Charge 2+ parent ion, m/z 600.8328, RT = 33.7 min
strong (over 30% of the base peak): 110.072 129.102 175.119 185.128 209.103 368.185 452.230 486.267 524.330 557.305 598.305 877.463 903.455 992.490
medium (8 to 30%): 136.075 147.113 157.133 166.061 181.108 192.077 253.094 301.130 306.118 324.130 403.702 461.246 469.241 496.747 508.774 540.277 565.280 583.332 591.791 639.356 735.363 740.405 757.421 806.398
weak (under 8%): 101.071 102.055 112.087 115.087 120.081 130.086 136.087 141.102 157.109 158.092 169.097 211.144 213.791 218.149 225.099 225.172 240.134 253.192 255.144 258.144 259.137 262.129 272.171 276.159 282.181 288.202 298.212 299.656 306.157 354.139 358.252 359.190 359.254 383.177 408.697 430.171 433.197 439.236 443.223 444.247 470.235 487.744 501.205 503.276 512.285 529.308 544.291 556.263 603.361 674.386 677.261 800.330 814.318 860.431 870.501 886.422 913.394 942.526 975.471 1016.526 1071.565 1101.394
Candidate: LALPAHHNATR
Confidence in the match: 99%
Explained intensity: 41%
Cleavages seen: 8 of 10
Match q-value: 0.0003
Protein match: Sodium-dependent phosphate transport protein 2A (Slc34a1, Q60825)
Residues: 626-636
Species: Mus musculus
Residues whose order the peaks leave open: N8-T10
Ions assigned: 175.119 [y1 +R], 461.246 [y4 +NAT], 598.305 [y5 +H], 299.656 [y5^2], 735.363 [y6 +H], 368.185 [y6^2], 806.398 [y7 +A], 403.702 [y7^2], 903.455 [y8 +P], 452.230 [y8^2], 508.774 [y9^2 +L], 544.291 [y10^2 +A], 185.128 [b2 +LA], 298.212 [b3 +L], 603.361 [b6 +PAH], 157.109 [y1-H2O], 158.092 [y1-NH3], 259.137 [y2-NH3], 886.422 [y8-NH3], 443.223 [y8-H2O^2], 157.133 [a2], 282.181 [internal ALP], 306.157 [internal PAH], 110.072 [immonium H], 112.087 [immonium R-NH3]

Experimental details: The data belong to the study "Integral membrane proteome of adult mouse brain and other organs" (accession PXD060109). The specimen is from Mus musculus. The sample: genotype: wild type; material: kidney; extract: integral membrane fraction (carbonate-extracted); time: adult. Protease: trypsin.